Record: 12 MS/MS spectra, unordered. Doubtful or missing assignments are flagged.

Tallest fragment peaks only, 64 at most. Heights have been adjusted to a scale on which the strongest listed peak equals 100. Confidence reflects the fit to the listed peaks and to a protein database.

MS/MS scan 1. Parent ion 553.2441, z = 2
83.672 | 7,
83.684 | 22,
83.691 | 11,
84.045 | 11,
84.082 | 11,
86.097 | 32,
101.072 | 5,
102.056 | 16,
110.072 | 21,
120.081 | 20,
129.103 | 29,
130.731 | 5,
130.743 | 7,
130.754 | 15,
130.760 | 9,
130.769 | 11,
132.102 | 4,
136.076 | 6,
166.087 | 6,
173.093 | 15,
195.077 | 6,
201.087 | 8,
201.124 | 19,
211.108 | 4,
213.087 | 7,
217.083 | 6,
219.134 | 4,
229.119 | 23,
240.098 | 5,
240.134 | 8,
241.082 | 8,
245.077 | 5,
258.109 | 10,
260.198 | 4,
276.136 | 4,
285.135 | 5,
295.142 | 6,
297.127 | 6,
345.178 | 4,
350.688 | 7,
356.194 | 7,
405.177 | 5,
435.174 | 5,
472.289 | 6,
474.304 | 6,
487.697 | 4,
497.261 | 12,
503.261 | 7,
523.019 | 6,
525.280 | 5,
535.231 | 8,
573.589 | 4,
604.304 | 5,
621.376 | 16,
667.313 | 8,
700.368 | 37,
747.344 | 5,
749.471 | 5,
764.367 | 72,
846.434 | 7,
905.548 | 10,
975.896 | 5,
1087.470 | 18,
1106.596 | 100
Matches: {"QEEDTFHSL": 0.99}
Modified residues: none
Error: +1.2 ppm
Annotated peaks:
- 84.05: imm E-H2O
- 86.10: imm L/I
- 101.07: a1
- 102.06: imm E
- 110.07: imm H
- 120.08: imm F
- 132.10: y1
- 201.12: y2-H2O
- 219.13: y2
- 240.10: b2-H2O
- 241.08: b2-NH3
- 258.11: b2
- 356.19: y3
- 435.17: b7-H2O(2+)
- 487.70: b8(2+)
- 503.26: y4
- 604.30: y5

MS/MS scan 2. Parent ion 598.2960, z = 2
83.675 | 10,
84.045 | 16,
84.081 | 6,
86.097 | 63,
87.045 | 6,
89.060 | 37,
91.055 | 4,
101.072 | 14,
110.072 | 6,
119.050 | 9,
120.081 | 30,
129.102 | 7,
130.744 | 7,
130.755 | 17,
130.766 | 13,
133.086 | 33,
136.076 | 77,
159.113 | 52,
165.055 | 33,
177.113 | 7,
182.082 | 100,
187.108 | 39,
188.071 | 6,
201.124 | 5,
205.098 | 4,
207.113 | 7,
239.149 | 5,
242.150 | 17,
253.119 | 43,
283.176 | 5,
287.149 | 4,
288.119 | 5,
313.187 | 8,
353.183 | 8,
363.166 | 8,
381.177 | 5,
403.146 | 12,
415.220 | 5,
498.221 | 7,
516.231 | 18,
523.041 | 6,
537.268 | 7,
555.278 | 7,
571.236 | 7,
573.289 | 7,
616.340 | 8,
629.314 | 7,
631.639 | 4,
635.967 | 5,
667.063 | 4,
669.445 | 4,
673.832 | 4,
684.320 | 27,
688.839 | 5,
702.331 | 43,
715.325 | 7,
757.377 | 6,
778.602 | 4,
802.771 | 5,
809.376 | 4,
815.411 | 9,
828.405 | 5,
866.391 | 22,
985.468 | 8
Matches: {"SVIDSAELQAY": 0.99}
Modified residues: none
Error: +0.5 ppm
Annotated peaks:
- 84.05: imm E-H2O
- 86.10: imm L/I
- 101.07: imm Q
- 136.08: imm Y
- 159.11: a2
- 182.08: y1
- 187.11: b2
- 242.15: int(LQ)
- 253.12: y2
- 288.12: int(SAE)
- 313.19: int(LQA)
- 363.17: y3-H2O
- 381.18: y3
- 403.15: int(DSAE)
- 415.22: b4
- 555.28: b6-H2O
- 573.29: b6
- 684.32: b7-H2O
- 702.33: b7
- 815.41: b8

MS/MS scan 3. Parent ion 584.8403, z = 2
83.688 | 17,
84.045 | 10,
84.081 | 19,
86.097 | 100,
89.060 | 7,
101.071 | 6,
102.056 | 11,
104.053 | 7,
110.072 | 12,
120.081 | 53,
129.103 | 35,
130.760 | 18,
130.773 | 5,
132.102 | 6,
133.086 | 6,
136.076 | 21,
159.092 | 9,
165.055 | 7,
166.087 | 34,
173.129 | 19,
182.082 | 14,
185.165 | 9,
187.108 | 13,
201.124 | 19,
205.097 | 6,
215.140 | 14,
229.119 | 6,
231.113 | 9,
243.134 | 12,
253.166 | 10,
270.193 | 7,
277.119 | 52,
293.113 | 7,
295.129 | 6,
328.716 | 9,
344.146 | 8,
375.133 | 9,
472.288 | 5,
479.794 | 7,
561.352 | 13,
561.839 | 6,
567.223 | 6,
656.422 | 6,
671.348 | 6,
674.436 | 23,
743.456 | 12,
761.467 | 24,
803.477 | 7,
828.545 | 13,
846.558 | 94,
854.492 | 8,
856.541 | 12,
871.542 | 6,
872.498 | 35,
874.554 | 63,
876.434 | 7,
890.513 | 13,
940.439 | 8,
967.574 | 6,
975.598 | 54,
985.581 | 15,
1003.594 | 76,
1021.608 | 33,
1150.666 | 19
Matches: {"LRYKLSLEF": 0.99}
Modified residues: none
Error: +0.7 ppm
Annotated peaks:
- 84.05: imm E-H2O
- 84.08: imm K-NH3
- 86.10: imm L/I
- 102.06: imm E
- 120.08: imm F
- 136.08: imm Y
- 166.09: y1
- 173.13: int(LS-CO)
- 201.12: int(LS)
- 215.14: int(LE-CO)
- 243.13: int(LE)
- 253.17: b2-NH3
- 270.19: b2
- 277.12: y2-H2O
- 295.13: y2
- 328.72: b5-H2O(2+)
- 561.35: b4
- 656.42: b5-H2O
- 674.44: b5
- 743.46: b6-H2O
- 761.47: b6
- 846.56: a7
- 856.54: b7-H2O
- 874.55: b7
- 975.60: a8
- 985.58: b8-H2O
- 1003.59: b8

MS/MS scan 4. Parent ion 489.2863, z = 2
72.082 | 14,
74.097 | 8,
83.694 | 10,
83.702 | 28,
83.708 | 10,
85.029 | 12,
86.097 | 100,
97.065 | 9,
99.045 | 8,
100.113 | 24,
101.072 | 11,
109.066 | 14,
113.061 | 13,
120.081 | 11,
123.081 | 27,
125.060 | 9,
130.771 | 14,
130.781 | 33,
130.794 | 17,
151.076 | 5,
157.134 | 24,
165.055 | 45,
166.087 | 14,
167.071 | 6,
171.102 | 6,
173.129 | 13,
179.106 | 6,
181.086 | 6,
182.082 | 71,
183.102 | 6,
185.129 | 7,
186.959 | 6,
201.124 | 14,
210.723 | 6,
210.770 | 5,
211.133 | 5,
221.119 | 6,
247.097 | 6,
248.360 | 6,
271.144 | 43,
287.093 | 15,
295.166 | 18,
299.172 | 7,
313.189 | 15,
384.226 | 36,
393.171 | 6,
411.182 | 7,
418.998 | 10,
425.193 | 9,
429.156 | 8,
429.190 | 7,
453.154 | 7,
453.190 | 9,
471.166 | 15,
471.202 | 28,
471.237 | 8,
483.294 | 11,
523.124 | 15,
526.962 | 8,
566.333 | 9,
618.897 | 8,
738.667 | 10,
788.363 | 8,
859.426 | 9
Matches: {"AIQAVLSLY": 0.99}
Modified residues: none
Error: -1.3 ppm
Annotated peaks:
- 72.08: imm V
- 86.10: imm L/I
- 101.07: imm Q
- 157.13: a2
- 182.08: y1
- 185.13: b2
- 295.17: y2
- 299.17: int(QAV)
- 313.19: b3
- 384.23: b4
- 483.29: b5

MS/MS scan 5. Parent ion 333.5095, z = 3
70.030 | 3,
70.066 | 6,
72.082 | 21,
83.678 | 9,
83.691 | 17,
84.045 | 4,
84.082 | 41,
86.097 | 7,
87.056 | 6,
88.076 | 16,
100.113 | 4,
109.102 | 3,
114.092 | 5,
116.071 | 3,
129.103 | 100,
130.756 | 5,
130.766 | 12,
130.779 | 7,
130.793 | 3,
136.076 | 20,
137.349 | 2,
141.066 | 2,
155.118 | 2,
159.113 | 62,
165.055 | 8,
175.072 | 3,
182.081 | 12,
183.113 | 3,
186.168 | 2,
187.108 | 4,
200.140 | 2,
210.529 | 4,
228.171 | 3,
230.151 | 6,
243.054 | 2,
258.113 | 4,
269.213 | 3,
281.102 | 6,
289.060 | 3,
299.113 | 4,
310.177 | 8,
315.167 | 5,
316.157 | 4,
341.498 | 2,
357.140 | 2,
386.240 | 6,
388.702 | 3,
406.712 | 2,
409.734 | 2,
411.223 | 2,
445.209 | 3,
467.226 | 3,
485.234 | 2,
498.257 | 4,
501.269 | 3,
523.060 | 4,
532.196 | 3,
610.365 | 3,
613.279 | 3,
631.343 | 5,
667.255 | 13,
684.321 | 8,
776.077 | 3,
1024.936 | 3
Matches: {"SVKADSTKY": 0.99}
Modified residues: none
Error: -1.4 ppm
Annotated peaks:
- 72.08: imm V
- 84.08: imm K-NH3
- 136.08: imm Y
- 159.11: a2
- 182.08: y1
- 187.11: b2
- 310.18: y2
- 315.17: int(KAD)
- 386.24: b4
- 406.71: y7(2+)
- 411.22: y3
- 498.26: y4
- 501.27: b5
- 613.28: y5
- 684.32: y6

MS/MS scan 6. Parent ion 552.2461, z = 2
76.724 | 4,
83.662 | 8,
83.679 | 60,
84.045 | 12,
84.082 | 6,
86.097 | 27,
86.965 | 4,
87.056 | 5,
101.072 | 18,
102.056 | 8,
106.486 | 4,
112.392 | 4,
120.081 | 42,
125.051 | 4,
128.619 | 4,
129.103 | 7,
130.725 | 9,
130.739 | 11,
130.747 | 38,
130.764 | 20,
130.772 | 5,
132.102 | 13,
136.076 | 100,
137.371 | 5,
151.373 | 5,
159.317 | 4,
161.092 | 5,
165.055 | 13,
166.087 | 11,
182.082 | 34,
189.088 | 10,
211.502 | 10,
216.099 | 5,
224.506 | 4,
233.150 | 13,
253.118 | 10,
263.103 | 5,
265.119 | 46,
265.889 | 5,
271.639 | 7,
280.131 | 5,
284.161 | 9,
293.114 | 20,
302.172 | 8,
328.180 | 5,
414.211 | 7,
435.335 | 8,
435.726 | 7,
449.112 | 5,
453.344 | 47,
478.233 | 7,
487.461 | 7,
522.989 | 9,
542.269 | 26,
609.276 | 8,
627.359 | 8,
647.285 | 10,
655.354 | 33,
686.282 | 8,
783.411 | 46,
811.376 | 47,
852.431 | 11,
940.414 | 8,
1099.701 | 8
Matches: {"YEGKMSQNF": 0.99}
Modified residues: none
Error: +2.1 ppm
Annotated peaks:
- 84.05: imm E-H2O
- 84.08: imm K-NH3
- 87.06: imm N
- 101.07: imm Q
- 102.06: imm E
- 120.08: imm F
- 136.08: imm Y
- 166.09: y1
- 263.10: y2-NH3
- 265.12: a2
- 280.13: y2
- 293.11: b2
- 478.23: b4
- 609.28: b5
- 811.38: y7
- 940.41: y8

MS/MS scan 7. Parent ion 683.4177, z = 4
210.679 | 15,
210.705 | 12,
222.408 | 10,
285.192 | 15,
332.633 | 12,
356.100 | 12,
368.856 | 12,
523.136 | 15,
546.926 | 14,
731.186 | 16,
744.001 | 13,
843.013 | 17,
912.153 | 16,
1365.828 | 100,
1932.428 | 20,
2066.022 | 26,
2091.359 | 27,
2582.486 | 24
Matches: unidentified

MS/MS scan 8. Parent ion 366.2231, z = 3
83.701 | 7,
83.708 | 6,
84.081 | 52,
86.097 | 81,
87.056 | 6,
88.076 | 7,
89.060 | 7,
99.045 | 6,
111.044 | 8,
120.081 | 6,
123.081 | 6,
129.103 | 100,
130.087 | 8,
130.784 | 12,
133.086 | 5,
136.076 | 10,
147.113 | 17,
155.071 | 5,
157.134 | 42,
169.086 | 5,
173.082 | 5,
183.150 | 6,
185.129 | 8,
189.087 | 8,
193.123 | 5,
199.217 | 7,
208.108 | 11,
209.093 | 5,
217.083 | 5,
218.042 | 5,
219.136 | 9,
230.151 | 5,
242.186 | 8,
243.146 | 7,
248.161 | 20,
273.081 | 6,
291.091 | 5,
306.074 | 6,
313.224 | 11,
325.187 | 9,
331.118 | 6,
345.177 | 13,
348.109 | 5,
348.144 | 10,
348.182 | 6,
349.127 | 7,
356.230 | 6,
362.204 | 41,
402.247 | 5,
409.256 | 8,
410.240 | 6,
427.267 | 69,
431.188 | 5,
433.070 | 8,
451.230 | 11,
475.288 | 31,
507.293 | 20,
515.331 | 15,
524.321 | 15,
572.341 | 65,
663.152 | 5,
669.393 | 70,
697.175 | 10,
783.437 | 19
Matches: no confident match

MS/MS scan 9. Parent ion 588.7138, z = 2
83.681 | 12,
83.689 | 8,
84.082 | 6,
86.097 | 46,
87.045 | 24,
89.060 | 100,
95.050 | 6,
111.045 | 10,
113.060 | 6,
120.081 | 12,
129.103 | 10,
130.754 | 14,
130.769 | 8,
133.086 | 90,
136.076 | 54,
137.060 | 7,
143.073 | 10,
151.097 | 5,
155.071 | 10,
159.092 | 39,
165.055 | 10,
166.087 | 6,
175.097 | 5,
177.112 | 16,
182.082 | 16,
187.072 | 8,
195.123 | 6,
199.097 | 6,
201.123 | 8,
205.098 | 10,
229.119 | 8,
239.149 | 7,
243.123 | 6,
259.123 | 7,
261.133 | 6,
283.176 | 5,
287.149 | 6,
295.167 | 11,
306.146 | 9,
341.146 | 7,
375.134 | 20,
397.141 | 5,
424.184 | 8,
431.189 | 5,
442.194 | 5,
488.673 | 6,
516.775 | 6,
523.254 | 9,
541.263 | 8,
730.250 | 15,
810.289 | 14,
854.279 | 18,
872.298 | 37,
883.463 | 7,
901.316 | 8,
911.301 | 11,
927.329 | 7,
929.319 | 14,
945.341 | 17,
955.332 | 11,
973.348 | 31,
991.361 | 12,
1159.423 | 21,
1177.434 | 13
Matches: none found

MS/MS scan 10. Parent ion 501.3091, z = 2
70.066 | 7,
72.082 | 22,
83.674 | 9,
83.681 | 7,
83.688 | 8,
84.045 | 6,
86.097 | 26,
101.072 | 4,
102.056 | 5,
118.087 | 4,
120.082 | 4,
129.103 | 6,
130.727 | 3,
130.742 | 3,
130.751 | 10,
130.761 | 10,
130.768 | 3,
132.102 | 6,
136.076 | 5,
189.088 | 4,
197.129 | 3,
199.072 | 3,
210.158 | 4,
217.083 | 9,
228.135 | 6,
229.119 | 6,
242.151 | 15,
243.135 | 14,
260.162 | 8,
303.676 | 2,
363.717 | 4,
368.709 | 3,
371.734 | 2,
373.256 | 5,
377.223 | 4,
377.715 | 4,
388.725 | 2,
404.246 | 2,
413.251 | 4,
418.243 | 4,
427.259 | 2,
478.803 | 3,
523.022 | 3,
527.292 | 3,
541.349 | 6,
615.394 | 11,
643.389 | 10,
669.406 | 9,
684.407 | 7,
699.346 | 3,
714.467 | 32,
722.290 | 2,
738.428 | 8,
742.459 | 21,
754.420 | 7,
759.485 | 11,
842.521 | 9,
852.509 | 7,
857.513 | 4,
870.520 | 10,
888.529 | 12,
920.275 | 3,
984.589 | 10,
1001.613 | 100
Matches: unidentified

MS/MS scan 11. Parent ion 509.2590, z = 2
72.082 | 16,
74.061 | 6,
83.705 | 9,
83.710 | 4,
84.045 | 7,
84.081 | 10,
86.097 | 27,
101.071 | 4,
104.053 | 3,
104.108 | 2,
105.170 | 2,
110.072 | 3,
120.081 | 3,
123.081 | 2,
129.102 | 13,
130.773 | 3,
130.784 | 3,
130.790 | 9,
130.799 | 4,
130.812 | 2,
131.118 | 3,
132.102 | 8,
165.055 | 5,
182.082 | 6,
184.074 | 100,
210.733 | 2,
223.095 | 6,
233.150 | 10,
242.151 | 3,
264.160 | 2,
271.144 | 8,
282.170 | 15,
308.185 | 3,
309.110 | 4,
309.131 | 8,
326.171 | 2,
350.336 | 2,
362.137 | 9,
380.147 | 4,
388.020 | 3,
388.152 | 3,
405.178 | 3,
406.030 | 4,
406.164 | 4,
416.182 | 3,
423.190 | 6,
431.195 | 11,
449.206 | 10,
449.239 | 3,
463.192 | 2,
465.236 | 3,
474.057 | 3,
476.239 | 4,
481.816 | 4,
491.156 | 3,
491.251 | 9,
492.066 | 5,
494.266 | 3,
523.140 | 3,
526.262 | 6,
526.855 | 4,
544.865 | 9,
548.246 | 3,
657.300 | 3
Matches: none found

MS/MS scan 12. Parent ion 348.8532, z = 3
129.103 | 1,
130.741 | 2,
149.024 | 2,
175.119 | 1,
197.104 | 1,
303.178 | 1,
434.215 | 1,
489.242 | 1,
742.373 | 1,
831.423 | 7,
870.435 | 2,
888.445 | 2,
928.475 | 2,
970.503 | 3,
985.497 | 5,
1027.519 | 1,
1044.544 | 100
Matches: {"GRADWRAGR": 0.85}
Modified residues: none
Error: +0.4 ppm
Annotated peaks:
- 175.12: y1
- 197.10: b2-NH3
- 303.18: y3
- 742.37: b6
- 831.42: y7
- 870.44: b8
- 970.50: y8-NH3
- 1044.54: prec

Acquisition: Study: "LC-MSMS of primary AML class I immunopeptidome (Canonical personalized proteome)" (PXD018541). The analysed material came from Homo sapiens. About 98 million thawed leukemic blasts were snap-frozen. MHC class I peptides were immunopurified and analysed by label-free LC-MS/MS on a Q Exactive HF, mostly in two technical replicates per sample. A protease was not used on the sample before the peptides were measured. Measured on Q Exactive HF.